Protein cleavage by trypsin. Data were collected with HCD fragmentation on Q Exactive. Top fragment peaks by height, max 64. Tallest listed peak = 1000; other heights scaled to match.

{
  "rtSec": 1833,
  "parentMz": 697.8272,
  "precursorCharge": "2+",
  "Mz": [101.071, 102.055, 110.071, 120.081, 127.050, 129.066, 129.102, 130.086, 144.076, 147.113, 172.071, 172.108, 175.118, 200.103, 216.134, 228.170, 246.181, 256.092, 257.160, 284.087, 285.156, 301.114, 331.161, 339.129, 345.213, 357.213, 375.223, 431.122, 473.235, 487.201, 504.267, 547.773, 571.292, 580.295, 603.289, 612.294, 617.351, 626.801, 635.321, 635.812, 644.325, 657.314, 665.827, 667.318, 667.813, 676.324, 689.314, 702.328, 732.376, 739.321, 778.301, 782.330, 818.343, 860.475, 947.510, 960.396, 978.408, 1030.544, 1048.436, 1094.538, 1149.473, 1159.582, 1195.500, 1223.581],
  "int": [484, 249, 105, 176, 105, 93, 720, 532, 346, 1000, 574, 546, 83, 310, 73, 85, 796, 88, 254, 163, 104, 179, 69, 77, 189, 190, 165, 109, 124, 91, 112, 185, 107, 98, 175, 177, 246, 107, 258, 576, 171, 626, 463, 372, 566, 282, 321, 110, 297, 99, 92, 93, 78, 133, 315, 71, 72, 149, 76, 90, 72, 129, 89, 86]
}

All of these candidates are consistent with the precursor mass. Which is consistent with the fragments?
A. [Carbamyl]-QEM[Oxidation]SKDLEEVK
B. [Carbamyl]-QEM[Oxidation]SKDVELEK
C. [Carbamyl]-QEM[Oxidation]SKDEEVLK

Pick A, [Carbamyl]-QEM[Oxidation]SKDLEEVK. Matched b and y fragment ions: 16 for A, 12 for B and 12 for C.

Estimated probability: 0.85
Fragment assignments: y1 147.113 | y2 246.181 | y3 375.223 | y4 504.267 | y5 617.351 | y6 732.376 | y7 860.475 | y8 947.510 | y9 1094.538 | y9++ 547.773 | y10 1223.581 | y10++ 612.294 | b1 172.071 | b2 301.114 | b6 778.301 | b9 1149.473 | y1-H2O 129.102 | y1-NH3 130.086 | y2-H2O 228.170 | y3-H2O 357.213 | y9-CH4SO 1030.544 | y10-CH4SO 1159.582 | y10-CH4SO++ 580.295 | y10-H2O++ 603.289 | b2-NH3 284.087 | b3-NH3 431.122 | a1 144.076 | precursor-CH4SO++ 665.827 | precursor-NH3++ 689.314 | internal SK 216.134 | internal SKD 331.161 | internal DLEE 487.201 | Q immonium 101.071 | E immonium 102.055